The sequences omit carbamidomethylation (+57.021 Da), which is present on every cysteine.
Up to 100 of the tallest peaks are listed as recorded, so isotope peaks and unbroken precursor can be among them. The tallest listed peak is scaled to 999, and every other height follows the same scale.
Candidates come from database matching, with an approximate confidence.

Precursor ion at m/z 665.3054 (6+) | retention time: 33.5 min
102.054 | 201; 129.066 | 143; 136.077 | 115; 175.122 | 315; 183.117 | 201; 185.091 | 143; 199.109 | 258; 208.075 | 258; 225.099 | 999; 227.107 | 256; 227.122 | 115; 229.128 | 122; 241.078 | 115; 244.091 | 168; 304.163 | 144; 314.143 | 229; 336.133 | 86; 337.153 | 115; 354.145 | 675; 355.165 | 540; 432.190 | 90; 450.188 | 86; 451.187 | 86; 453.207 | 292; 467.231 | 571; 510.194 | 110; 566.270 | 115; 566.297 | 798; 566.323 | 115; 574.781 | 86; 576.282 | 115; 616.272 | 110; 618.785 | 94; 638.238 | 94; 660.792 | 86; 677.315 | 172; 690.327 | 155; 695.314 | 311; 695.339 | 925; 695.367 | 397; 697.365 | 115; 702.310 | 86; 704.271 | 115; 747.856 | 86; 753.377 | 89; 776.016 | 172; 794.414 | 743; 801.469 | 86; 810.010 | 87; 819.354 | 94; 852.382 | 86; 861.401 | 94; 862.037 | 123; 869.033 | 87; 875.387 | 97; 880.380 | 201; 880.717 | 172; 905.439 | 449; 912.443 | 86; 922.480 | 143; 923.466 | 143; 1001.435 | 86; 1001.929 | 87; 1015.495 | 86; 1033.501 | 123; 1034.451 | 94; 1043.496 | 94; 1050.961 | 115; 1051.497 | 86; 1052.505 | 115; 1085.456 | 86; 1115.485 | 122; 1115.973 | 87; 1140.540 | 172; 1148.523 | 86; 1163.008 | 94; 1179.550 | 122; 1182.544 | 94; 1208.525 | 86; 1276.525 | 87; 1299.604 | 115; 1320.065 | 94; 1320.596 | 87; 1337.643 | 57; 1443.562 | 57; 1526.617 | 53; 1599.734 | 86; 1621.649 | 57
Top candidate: SHEVYGQQLHGQEQGHHDQEEQGLSPEQVEVYER [confident]
Modifications: none
Calculated mass: 3985.7852 Da
Explained intensity: 58%
Bonds covered: 19 of 33
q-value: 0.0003
Protein match: Protamine-2 (PRM2, P35301)
Residues: 13-46
Taxon: Pongo pygmaeus
Precursor neutral mass: 3985.789 Da
Residues whose order the peaks leave open: S1-H2, Q7-H10, Q12-D18, Q19-E20, E21-G23, L24-S25
Labelled peaks:
ion	m/z
y1	175.122
y2	304.163
y3	467.231
y4	566.297
y5	695.339
y6	794.414
y7	922.480
y8	1051.497
y9(2+)	574.781
b2	225.099
b3	354.145
b4	453.207
b4(2+)	227.107
b5	616.272
b6(2+)	337.153
b10	1179.550
b11(2+)	618.785
b18(2+)	1034.451
b20(2+)	1163.008
b23(2+)	1320.065
b23(3+)	880.380
y5-H2O	677.315
y7-NH3	905.439
y8-H2O	1033.501
y9-NH3(2+)	566.270
b3-H2O	336.133
internal SP	185.091
internal PEQ	355.165
internal HDQE	510.194
imm E	102.054
imm Y	136.077
b23(3+) 13C	880.717

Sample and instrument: Species listed for the study: Pan troglodytes and Pongo pygmaeus. The proteins were cleaved with trypsin. Spectrometer: Orbitrap Fusion.